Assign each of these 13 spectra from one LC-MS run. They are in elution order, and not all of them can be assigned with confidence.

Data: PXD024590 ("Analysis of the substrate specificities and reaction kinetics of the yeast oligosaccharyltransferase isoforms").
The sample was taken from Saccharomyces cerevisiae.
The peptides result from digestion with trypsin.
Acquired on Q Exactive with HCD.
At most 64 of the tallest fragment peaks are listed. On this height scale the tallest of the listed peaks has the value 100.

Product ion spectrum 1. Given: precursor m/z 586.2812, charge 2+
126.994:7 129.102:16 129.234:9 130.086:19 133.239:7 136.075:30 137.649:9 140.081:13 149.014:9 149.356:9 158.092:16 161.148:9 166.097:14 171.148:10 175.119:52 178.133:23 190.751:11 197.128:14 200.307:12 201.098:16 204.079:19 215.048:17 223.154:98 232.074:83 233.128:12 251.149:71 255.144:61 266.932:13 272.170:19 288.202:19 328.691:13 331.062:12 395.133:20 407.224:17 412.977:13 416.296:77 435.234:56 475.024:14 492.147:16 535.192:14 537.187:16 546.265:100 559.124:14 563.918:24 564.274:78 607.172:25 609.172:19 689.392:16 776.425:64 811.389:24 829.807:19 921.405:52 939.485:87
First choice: AC[+57.0215]YSASDIRK as its M+1 isotope
Reliability: 0.65
Labelled peaks: 416.296 = y3 +IRK, 689.392 = y6 +ASD, 776.425 = y7 +S, 939.485 = y8 +Y, 232.074 = b2 +AC[+57.0215], 395.133 = b3 +Y, 129.102 = y1-H2O, 130.086 = y1-NH3, 535.192 = b5-H2O, 204.079 = a2, 136.075 = Imm-Y

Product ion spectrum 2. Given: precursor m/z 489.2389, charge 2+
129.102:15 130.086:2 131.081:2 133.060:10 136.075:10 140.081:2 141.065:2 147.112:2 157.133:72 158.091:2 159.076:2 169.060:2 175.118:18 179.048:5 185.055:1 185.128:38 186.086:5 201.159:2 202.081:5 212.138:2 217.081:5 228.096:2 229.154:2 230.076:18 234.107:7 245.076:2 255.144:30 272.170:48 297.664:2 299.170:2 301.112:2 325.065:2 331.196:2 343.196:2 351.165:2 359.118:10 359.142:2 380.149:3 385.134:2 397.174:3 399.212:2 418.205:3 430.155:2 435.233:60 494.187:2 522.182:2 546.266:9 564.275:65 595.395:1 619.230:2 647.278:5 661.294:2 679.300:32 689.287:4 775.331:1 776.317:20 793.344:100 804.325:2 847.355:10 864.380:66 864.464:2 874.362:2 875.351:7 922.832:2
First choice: LANDEYPR
Reliability: 0.99
Chemical formula: C42H64N12O15; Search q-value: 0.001; From protein: Dolichyl-diphosphooligosaccharide--protein glycosyltransferase subunit WBP1 (WBP1, P33767)
Labelled peaks: 175.118 = y1 +R, 272.170 = y2 +P, 435.233 = y3 +Y, 564.275 = y4 +E, 679.300 = y5 +D, 793.344 = y6 +N, 397.174 = y6++, 864.380 = y7 +A, 185.128 = b2 +LA, 299.170 = b3 +N, 158.091 = y1-NH3, 255.144 = y2-NH3, 418.205 = y3-NH3, 546.266 = y4-H2O, 661.294 = y5-H2O, 775.331 = y6-H2O, 776.317 = y6-NH3, 847.355 = y7-NH3, 157.133 = a2, 186.086 = internal-AN, 202.081 = internal-ND-CO, 217.081 = internal-DE-CO, 230.076 = internal-ND, 245.076 = internal-DE, 301.112 = internal-AND, 359.118 = internal-NDE, 430.155 = internal-ANDE, 522.182 = internal-NDEY, 136.075 = Imm-Y

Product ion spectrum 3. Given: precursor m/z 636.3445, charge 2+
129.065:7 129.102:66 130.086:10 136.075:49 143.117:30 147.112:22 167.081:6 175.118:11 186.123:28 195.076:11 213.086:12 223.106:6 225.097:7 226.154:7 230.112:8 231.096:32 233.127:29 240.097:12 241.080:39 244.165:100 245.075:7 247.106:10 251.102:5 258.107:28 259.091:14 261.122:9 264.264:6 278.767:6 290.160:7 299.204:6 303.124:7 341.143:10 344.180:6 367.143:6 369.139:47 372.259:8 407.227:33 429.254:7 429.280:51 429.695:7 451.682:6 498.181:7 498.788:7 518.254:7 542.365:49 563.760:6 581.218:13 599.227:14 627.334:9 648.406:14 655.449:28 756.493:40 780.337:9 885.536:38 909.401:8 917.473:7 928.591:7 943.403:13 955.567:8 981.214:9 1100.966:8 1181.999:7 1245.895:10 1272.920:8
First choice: EEQETILGKPK
Reliability: 0.99
Chemical formula: C55H94N14O20; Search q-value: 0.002; From protein: Nucleoporin NUP116/NSP116 (NUP116, Q02630)
Labelled peaks: 147.112 = y1 +K, 244.165 = y2 +P, 372.259 = y3 +K, 429.280 = y4 +G, 542.365 = y5 +L, 655.449 = y6 +I, 756.493 = y7 +T, 885.536 = y8 +E, 259.091 = b2 +EE, 129.102 = y1-H2O, 130.086 = y1-NH3, 226.154 = y2-H2O, 498.788 = y9-NH3++, 241.080 = b2-H2O, 369.139 = b3-H2O, 498.181 = b4-H2O, 599.227 = b5-H2O, 231.096 = a2, 627.334 = prec-H2O++, 186.123 = internal-GK, 230.112 = internal-EQ-CO, 240.097 = internal-EQ-H2O, 258.107 = internal-EQ, 299.204 = internal-LGK, 344.180 = internal-ETI

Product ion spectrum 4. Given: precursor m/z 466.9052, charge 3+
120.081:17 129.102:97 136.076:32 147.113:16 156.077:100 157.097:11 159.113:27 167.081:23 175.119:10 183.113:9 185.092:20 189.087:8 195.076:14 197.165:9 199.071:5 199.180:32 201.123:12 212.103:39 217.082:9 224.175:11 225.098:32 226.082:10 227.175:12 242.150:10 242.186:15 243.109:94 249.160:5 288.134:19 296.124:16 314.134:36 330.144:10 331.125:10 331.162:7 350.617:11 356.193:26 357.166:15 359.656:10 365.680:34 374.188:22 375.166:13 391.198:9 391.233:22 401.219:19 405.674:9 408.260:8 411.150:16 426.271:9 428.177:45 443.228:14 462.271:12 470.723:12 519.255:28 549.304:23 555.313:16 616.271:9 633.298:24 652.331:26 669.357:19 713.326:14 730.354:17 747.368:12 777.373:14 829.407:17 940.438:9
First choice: KLPSENPNYLSH
Reliability: 0.99
Chemical formula: C62H95N17O20; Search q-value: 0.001; From protein: RNA-binding protein VTS1 (VTS1, Q08831)
Labelled peaks: 156.077 = y1 +H, 243.109 = y2 +S, 356.193 = y3 +L, 519.255 = y4 +Y, 633.298 = y5 +N, 730.354 = y6 +P, 365.680 = y6++, 242.186 = b2 +KL, 426.271 = b4 +PS, 555.313 = b5 +E, 669.357 = b6 +N, 225.098 = y2-H2O, 616.271 = y5-NH3, 713.326 = y6-NH3, 357.166 = y6-NH3++, 224.175 = b2-H2O, 408.260 = b4-H2O, 652.331 = b6-NH3, 157.097 = internal-PS-CO, 167.081 = internal-PS-H2O, 183.113 = internal-LS-H2O, 185.092 = internal-PS, 189.087 = internal-SE-CO, 199.071 = internal-SE-H2O, 201.123 = internal-LS, 212.103 = internal-NP, 217.082 = internal-SE, 296.124 = internal-PSE-H2O, 314.134 = internal-PSE, 331.125 = internal-SEN, 375.166 = internal-PNY, 391.198 = internal-NYL, 428.177 = internal-PSEN, 136.076 = Imm-Y

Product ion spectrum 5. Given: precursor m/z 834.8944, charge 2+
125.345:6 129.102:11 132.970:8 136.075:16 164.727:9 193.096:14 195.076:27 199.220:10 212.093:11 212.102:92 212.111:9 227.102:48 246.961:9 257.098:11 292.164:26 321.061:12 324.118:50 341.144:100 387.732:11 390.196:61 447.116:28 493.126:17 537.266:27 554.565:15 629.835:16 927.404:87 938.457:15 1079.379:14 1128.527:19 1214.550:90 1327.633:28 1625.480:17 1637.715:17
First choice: NPEISSISSSEFGGEK as its M+1 isotope
Reliability: 0.90
Chemical formula: C70H110N18O29; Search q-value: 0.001; From protein: Signaling mucin MSB2 (MSB2, P32334)
Labelled peaks: 390.196 = y4, 537.266 = y5 +F, 927.404 = y9, 1214.550 = y12 +SSI, 1327.633 = y13 +I, 212.102 = b2 +NP, 341.144 = b3 +E, 129.102 = y1-H2O, 195.076 = b2-NH3, 324.118 = b3-NH3, 227.102 = internal-PE

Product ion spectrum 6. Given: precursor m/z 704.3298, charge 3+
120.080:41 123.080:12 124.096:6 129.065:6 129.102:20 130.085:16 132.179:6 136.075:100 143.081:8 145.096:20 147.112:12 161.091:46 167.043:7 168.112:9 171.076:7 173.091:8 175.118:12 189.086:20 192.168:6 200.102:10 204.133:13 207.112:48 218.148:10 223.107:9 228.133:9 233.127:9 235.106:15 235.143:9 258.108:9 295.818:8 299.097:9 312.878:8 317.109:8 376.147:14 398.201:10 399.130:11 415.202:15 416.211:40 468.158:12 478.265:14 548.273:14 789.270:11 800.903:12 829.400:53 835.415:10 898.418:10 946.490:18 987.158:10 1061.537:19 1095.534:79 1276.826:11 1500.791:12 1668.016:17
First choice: TSSFNDSYLPYDKNPYAK as its M+1 isotope
Reliability: 0.85
Other contenders: TSSFN[+0.9840]DSYLPYDKNPYAK (prob. 0.05)
Chemical formula: C96H136N22O32; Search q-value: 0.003; From protein: Restriction of telomere capping protein 1 (RTC1, Q08281)
Labelled peaks, assuming the first: 147.112 = y1 +K, 218.148 = y2 +A, 478.265 = y4 +PY, 835.415 = y7 +DKN, 1095.534 = y9 +PY, 548.273 = y9++, 189.086 = b2 +TS, 129.102 = y1-H2O, 130.085 = y1-NH3, 171.076 = b2-H2O, 258.108 = b3-H2O, 161.091 = a2, 207.112 = internal-SF-CO, 235.106 = internal-SF, 299.097 = internal-NDS-H2O, 317.109 = internal-NDS, 376.147 = internal-PYD, 120.080 = Imm-F, 136.075 = Imm-Y

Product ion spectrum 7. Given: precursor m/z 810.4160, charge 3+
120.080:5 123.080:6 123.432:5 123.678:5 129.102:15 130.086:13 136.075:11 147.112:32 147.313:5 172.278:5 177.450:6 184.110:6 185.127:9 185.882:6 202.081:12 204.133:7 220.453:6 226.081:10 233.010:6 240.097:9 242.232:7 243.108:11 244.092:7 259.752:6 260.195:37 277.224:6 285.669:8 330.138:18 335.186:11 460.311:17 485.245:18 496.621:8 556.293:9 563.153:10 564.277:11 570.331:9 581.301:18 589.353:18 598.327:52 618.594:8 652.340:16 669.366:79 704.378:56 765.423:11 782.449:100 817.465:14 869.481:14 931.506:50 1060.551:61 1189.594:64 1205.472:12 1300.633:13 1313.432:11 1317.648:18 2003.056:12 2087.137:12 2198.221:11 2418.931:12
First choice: KNNQIAISNQQEENLDESILK as its M+1 isotope
Reliability: 0.99
Chemical formula: C101H170N30O39; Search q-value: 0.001; From protein: Nucleoporin NUP116/NSP116 (NUP116, Q02630)
Labelled peaks: 147.112 = y1 +K, 260.195 = y2 +L, 460.311 = y4 +SI, 589.353 = y5 +E, 704.378 = y6 +D, 817.465 = y7 +L, 931.506 = y8 +N, 1060.551 = y9 +E, 1189.594 = y10 +E, 1317.648 = y11 +Q, 485.245 = b4, 598.327 = b5 +I, 669.366 = b6 +A, 335.186 = b6++, 782.449 = b7 +I, 869.481 = b8 +S, 556.293 = b10++ +NQ, 129.102 = y1-H2O, 130.086 = y1-NH3, 1300.633 = y11-NH3, 581.301 = b5-NH3, 652.340 = b6-NH3, 765.423 = b7-NH3, 570.331 = a5, 185.127 = internal-IA, 202.081 = internal-SN, 226.081 = internal-EN-H2O, 243.108 = internal-NQ, 244.092 = internal-EN, 330.138 = internal-SNQ

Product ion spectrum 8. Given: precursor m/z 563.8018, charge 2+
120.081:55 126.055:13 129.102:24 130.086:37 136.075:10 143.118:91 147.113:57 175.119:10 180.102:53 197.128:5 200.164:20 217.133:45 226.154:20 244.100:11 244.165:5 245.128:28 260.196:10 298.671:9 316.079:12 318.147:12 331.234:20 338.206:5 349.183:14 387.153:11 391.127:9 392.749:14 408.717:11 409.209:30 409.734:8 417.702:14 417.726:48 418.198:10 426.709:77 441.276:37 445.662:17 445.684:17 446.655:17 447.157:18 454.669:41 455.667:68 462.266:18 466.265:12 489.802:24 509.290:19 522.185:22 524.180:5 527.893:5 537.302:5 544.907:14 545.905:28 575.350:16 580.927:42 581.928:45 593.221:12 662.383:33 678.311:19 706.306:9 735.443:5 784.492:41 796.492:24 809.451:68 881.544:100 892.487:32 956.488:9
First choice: [+57.0215]-LM[+15.9949]FSIISSR
Reliability: 0.70
Labelled peaks: 175.119 = y1 +R, 349.183 = y3 +SS, 462.266 = y4 +I, 575.350 = y5 +I, 662.383 = y6 +S, 809.451 = y7 +F, 956.488 = y8 +M[+15.9949], 318.147 = b2 +[+57.0215]-LM[+15.9949], 892.487 = y8-CH4SO, 143.118 = a1, 120.081 = Imm-F

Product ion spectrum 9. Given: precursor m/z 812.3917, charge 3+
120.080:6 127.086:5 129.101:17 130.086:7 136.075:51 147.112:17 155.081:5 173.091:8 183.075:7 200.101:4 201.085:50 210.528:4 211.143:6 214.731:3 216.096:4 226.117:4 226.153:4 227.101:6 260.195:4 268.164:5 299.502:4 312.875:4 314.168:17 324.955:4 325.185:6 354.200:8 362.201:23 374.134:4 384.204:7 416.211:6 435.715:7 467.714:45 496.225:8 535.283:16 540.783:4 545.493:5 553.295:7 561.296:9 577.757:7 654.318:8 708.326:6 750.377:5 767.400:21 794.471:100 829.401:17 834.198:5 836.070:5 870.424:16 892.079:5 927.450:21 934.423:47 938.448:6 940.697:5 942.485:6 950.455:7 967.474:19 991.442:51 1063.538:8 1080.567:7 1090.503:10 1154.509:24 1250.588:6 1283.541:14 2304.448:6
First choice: EALPLNNTNLAEYGPEM[+15.9949]AQSQK as its M+1 isotope
Reliability: 0.99
Chemical formula: C103H164N28O38S; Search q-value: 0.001; From protein: Protein SKG6 (SKG6, P32900)
Labelled peaks: 147.112 = y1 +K, 362.201 = y3 +SQ, 561.296 = y5 +AQ, 708.326 = y6 +M[+15.9949], 934.423 = y8 +PE, 467.714 = y8++, 991.442 = y9 +G, 496.225 = y9++, 1154.509 = y10 +Y, 577.757 = y10++, 1283.541 = y11 +E, 201.085 = b2 +EA, 314.168 = b3 +L, 967.474 = b9, 1080.567 = b10 +L, 129.101 = y1-H2O, 130.086 = y1-NH3, 870.424 = y8-CH4SO, 435.715 = y8-CH4SO++, 927.450 = y9-CH4SO, 1090.503 = y10-CH4SO, 183.075 = b2-H2O, 950.455 = b9-NH3, 1063.538 = b10-NH3, 173.091 = a2, 127.086 = internal-GP-CO, 155.081 = internal-GP, 200.101 = internal-AQ, 211.143 = internal-LP, 216.096 = internal-NT, 227.101 = internal-PE, 325.185 = internal-PLN, 374.134 = internal-PEM[+15.9949], 654.318 = internal-PLNNTN, 136.075 = Imm-Y

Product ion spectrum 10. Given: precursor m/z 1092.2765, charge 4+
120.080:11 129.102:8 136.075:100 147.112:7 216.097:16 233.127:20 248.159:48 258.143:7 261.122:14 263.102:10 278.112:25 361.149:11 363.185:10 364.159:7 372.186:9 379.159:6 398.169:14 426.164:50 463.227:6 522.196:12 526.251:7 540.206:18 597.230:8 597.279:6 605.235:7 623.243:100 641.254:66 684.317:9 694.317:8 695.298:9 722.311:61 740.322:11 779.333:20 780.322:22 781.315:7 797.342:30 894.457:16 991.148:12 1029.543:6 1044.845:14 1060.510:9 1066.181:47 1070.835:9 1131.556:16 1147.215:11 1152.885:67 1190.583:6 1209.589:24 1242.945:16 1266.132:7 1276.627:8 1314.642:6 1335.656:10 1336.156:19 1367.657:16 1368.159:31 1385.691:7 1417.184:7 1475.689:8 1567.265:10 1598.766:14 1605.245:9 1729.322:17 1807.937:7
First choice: [+27.9949]-SFYNTVGIPYPEHVGM[+15.9949]SEEQHLLWETNRLPLSAYDTK
Reliability: 0.85
Chemical formula: C197H289N49O62S; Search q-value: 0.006; From protein: Dolichyl-diphosphooligosaccharide--protein glycosyltransferase subunit 1 (OST1, P41543)
Labelled peaks: 147.112 = y1 +K, 248.159 = y2 +T, 363.185 = y3 +D, 526.251 = y4 +Y, 684.317 = y6 +SA, 894.457 = y8 +PL, 1367.657 = y23++, 1417.184 = y24++ +V, 1598.766 = y27++ +PEH, 1066.181 = y27+++, 1152.885 = y29+++ +PY, 1209.589 = y31+++ +GI, 263.102 = b2 +[+27.9949]-SF, 426.164 = b3 +Y, 540.206 = b4 +N, 641.254 = b5 +T, 740.322 = b6 +V, 797.342 = b7 +G, 129.102 = y1-H2O, 1335.656 = y23-CH4SO++, 522.196 = b4-H2O, 623.243 = b5-H2O, 722.311 = b6-H2O, 779.333 = b7-H2O, 780.322 = b7-NH3, 398.169 = a3, 216.097 = internal-NT, 233.127 = internal-PY-CO, 258.143 = internal-TVG, 261.122 = internal-PY, 278.112 = internal-YN, 361.149 = internal-YNT-H2O, 364.159 = internal-PEH, 372.186 = internal-NTVG, 379.159 = internal-YNT, 463.227 = internal-PEHV, 120.080 = Imm-F, 136.075 = Imm-Y, 1336.156 = y23-CH4SO++ M+1, 1368.159 = y23++ M+1

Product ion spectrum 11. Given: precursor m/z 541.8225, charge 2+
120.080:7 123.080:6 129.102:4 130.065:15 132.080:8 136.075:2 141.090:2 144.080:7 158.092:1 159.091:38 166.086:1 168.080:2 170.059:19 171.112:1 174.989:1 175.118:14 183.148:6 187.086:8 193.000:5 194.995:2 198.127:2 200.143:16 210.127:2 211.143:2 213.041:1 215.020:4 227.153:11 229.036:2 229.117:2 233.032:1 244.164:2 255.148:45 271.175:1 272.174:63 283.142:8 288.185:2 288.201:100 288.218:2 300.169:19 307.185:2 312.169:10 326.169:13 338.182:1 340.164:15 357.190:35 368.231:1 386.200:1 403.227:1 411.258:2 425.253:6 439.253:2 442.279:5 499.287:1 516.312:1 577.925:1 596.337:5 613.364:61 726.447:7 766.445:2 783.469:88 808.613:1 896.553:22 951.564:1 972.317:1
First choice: WLGLPIDIR
Reliability: 0.99
Chemical formula: C52H83N13O12; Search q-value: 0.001; From protein: Dolichyl-diphosphooligosaccharide--protein glycosyltransferase subunit STT3 (STT3, P39007)
Labelled peaks: 175.118 = y1 +R, 288.201 = y2 +I, 403.227 = y3 +D, 516.312 = y4 +I, 613.364 = y5 +P, 307.185 = y5++, 726.447 = y6 +L, 783.469 = y7 +G, 896.553 = y8 +L, 300.169 = b2 +WL, 357.190 = b3 +G, 158.092 = y1-NH3, 271.175 = y2-NH3, 386.200 = y3-NH3, 499.287 = y4-NH3, 596.337 = y5-NH3, 766.445 = y7-NH3, 272.174 = a2, 171.112 = internal-LG, 183.148 = internal-LP-CO, 211.143 = internal-LP, 229.117 = internal-ID, 326.169 = internal-PID, 439.253 = internal-LPID, 159.091 = Imm-W

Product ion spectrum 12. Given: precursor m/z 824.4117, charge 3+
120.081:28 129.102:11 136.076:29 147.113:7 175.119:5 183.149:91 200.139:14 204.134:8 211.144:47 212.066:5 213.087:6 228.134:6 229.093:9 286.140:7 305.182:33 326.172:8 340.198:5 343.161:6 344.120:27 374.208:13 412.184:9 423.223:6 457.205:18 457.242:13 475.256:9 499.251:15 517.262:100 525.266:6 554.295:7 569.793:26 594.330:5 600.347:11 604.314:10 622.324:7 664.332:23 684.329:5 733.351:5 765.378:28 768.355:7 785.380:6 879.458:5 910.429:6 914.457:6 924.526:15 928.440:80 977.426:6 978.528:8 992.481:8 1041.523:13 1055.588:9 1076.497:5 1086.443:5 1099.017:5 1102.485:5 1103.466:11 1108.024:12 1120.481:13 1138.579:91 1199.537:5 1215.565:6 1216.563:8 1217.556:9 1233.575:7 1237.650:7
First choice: NNDLLNTYDGLVPIYTFPDTGK as its M+1 isotope
Reliability: 0.99
Chemical formula: C112H168N26O37; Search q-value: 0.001; From protein: Endoplasmic reticulum mannosyl-oligosaccharide 1,2-alpha-mannosidase (MNS1, P32906)
Labelled peaks: 147.113 = y1 +K, 204.134 = y2 +G, 305.182 = y3 +T, 517.262 = y5 +PD, 664.332 = y6 +F, 765.378 = y7 +T, 928.440 = y8 +Y, 1041.523 = y9 +I, 1138.579 = y10 +P, 569.793 = y10++, 1237.650 = y11 +V, 229.093 = b2 +NN, 344.120 = b3 +D, 457.205 = b4 +L, 684.329 = b6 +LN, 785.380 = b7 +T, 1120.481 = b10 +YDG, 1233.575 = b11 +L, 129.102 = y1-H2O, 499.251 = y5-H2O, 910.429 = y8-H2O, 212.066 = b2-NH3, 768.355 = b7-NH3, 1102.485 = b10-H2O, 1103.466 = b10-NH3, 1215.565 = b11-H2O, 183.149 = internal-PI-CO, 200.139 = internal-LN-CO, 211.144 = internal-PI, 213.087 = internal-PD, 228.134 = internal-LN, 286.140 = internal-DGL, 343.161 = internal-NDL, 374.208 = internal-PIY, 412.184 = internal-YTF, 475.256 = internal-PIYT, 622.324 = internal-PIYTF, 120.081 = Imm-F, 136.076 = Imm-Y, 1216.563 = b11-H2O M+1, 1217.556 = b11-H2O M+2

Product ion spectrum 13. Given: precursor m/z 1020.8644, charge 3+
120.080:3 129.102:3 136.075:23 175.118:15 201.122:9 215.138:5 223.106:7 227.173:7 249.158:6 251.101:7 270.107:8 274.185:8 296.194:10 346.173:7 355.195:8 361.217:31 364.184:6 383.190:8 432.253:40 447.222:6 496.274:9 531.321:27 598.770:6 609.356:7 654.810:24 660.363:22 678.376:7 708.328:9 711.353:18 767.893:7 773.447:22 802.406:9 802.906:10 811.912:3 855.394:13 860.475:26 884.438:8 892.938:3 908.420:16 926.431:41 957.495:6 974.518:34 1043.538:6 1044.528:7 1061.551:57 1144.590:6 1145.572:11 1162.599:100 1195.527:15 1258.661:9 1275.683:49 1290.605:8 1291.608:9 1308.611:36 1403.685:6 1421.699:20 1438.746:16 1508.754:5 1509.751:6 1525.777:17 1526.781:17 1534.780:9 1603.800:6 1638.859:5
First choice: EVNDLHFAPN[+0.9840]GILLSYITSNSLEVASVR as its M+1 isotope
Reliability: 0.90
Chemical formula: C136H215N35O45; From protein: Putative guanine nucleotide-exchange factor SED4 (SED4, P25365)
Labelled peaks: 175.118 = y1 +R, 274.185 = y2 +V, 361.217 = y3 +S, 432.253 = y4 +A, 531.321 = y5 +V, 660.363 = y6 +E, 773.447 = y7 +L, 860.475 = y8 +S, 974.518 = y9 +N, 1061.551 = y10 +S, 1162.599 = y11 +T, 1275.683 = y12 +I, 1438.746 = y13 +Y, 1525.777 = y14 +S, 1638.859 = y15 +L, 708.328 = b6, 855.394 = b7 +F, 926.431 = b8 +A, 1195.527 = b11 +PN[+0.9840]G, 1308.611 = b12 +I, 654.810 = b12++, 1421.699 = b13 +L, 711.353 = b13++, 1534.780 = b14 +L, 767.893 = b14++, 892.938 = b16++ +SY, 957.495 = y9-NH3, 1044.528 = y10-NH3, 1144.590 = y11-H2O, 1145.572 = y11-NH3, 1258.661 = y12-NH3, 1508.754 = y14-NH3, 908.420 = b8-H2O, 1290.605 = b12-H2O, 1403.685 = b13-H2O, 1603.800 = b15-H2O, 802.406 = b15-H2O++, 201.122 = a2, 215.138 = internal-IT, 223.106 = internal-SY-CO, 227.173 = internal-IL, 251.101 = internal-SY, 270.107 = internal-PN[+0.9840]G, 346.173 = internal-LSY-H2O, 364.184 = internal-LSY, 383.190 = internal-PN[+0.9840]GI, 496.274 = internal-PN[+0.9840]GIL, 609.356 = internal-PN[+0.9840]GILL, 120.080 = Imm-F, 136.075 = Imm-Y, 802.906 = b15-H2O++ M+1, 1291.608 = b12-H2O M+1, 1509.751 = y14-NH3 M+1, 1526.781 = y14 M+1